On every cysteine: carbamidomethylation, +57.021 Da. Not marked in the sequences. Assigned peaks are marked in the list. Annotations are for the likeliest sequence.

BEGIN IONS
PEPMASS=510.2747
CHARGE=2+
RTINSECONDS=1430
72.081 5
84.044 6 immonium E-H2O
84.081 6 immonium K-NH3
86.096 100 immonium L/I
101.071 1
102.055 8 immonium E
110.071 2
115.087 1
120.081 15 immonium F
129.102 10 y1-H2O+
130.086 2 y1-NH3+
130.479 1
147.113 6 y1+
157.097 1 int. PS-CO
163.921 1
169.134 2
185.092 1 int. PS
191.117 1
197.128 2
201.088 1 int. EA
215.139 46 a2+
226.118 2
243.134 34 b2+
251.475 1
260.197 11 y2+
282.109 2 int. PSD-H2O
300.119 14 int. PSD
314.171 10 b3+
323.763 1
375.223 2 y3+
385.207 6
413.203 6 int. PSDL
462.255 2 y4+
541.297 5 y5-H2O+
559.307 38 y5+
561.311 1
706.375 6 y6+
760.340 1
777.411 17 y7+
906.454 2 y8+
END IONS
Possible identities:
  LEAFPSDLK (prob. 99%)
Explained intensity: 92% | Cleavages seen: 8 of 8 | Protein's organism: Helicobacter pylori | Observed mass: 1018.535 Da | Order not fixed by the main ion series: none

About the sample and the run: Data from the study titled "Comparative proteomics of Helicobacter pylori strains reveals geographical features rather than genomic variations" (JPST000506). Sample details: organism: Helicobacter pylori. Proteins were subjected to digestion with trypsin.